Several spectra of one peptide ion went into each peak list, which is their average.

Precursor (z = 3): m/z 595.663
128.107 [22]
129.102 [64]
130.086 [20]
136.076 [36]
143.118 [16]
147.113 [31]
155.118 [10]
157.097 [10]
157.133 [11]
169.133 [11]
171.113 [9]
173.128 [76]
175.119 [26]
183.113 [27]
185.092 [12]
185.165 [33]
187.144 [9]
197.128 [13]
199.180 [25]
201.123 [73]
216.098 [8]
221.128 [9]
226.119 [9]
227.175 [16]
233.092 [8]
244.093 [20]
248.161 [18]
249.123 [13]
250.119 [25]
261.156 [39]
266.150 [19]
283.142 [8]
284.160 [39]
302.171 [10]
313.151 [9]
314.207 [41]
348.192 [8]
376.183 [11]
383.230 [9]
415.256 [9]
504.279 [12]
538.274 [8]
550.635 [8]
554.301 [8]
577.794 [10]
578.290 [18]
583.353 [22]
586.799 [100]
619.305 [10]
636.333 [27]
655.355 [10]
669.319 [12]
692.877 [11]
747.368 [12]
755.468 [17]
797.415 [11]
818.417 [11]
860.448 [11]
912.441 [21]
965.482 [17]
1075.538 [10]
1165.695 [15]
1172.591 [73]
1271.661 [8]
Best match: VTTVLVPSQLQDKN[Deamidated]NK - strong; VTTVLVPSQLQDKNN[Deamidated]K - very weak
Same sequence; the site is what is uncertain.
Modified residues: deamidation on N14 | Elemental formula: C77H133N21O27 | Share of listed intensity explained: 65% | Bond coverage: 13 of 15 | From protein: Lipopolysaccharide export system protein LptA (lptA, P0ADV1) | Protein's organism: Escherichia coli | Stretches of unproven order: V1-T2, S8-Q9
Fragment ions for the leading candidate:
| m/z | ion |
|---|---|
| 147.113 | y1+ |
| 261.156 | y2+ |
| 376.183 | y3+ |
| 504.279 | y4+ |
| 619.305 | y5+ |
| 747.368 | y6+ |
| 860.448 | y7+ |
| 1075.538 | y9+ |
| 538.274 | y9++ |
| 1172.591 | y10+ |
| 586.799 | y10++ |
| 1271.661 | y11+ |
| 636.333 | y11++ |
| 692.877 | y12++ |
| 201.123 | b2+ |
| 302.171 | b3+ |
| 129.102 | y1-H2O+ |
| 130.086 | y1-NH3+ |
| 577.794 | y10-H2O++ |
| 578.290 | y10-NH3++ |
| 183.113 | b2-H2O+ |
| 284.160 | b3-H2O+ |
| 383.230 | b4-H2O+ |
| 173.128 | a2+ |
| 157.097 | int. PS-CO |
| 169.133 | int. VP-CO |
| 185.092 | int. PS |
| 197.128 | int. VP |
| 216.098 | int. SQ |
| 244.093 | int. QD |
| 313.151 | int. PSQ |
| 314.207 | int. TVL |
| 415.256 | int. TTVL |
| 554.301 | int. PSQLQ |
| 669.319 | int. PSQLQD |

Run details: Origin (species): Escherichia coli. For these spectra the fragmentation method was HCD.